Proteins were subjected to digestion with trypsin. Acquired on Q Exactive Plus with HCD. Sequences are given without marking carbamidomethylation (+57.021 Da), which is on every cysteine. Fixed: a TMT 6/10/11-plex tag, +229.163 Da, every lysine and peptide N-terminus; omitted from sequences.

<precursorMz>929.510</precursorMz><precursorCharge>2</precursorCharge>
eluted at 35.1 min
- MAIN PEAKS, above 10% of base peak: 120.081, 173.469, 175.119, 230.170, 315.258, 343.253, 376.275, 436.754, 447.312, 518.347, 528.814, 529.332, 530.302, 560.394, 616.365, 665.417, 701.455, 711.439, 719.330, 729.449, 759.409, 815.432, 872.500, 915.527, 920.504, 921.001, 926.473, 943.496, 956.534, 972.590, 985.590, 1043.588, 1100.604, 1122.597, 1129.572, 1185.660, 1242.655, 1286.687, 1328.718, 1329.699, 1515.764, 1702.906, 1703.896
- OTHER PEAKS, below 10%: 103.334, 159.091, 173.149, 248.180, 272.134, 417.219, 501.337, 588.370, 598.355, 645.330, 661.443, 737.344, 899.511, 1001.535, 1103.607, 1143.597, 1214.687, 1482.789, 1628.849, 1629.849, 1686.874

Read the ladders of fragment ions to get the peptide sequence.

The precursor appears at m/z 929.510 with charge 2+; its neutral mass is 1857.005 Da.

y ladder from the C-terminus, baseline water + proton = 19.018:
y1 175.119: +156.101 = R
y3 417.219: +242.100 = a gap consistent with N + Q
y4 530.302: +113.083 = L/I
y5 645.330: +115.028 = D
y7 815.432: +170.102 = a gap consistent with A + V, or G + L/I
y8 943.496: +128.064 = Q
y9 1129.572: +186.076 = W
y10 1242.655: +113.083 = L/I
y11 1329.699: +87.044 = S
y12 1515.764: +186.065 = W
What remains between the final y ion and the whole peptide (MH+)? 342.25 = L/I with the terminal +229.16

We read the b series from the N-terminus, starting from a proton (1.007):
b1 343.253: +342.246 = L/I with the terminal +229.16
b2 529.332: +186.079 = W
b3 616.365: +87.033 = S
b4 729.449: +113.084 = L/I
b5 915.527: +186.078 = W
b6 1043.588: +128.061 = Q
b7 1100.604: +57.016 = G
b9 1328.718: +228.114 = a gap consistent with D + L/I, or E + V

From b 1100.604, y 645.330 and the neutral mass: 113.09 = L/I

Together the steps give LWSLWQGLDL{242.100}R, with each open stretch written as its mass. Leu and Ile weigh the same, so both are written L.

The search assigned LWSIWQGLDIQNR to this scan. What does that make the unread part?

QN weighs 242.102, for the gap of 242.100.
Peptide mass: 1857.010 Da (calculated).

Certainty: very high
Explained peaks:
159.091  imm W
175.119  y(1)
230.170  cleaved tag
272.134  y(2)-17
315.258  a(1)
343.253  b(1)
417.219  y(3)
501.337  a(2)
529.332  b(2)
530.302  y(4)
588.370  a(3)
598.355  b(3)-18
616.365  b(3)
645.330  y(5)
701.455  a(4)
711.439  b(4)-18
729.449  b(4)
815.432  y(7)
915.527  b(5)
920.504  precursor-18(2+)
921.001  precursor-17(2+)
926.473  y(8)-17
943.496  y(8)
1043.588  b(6)
1100.604  b(7)
1129.572  y(9)
1242.655  y(10)
1328.718  b(9)
1329.699  y(11)
1515.764  y(12)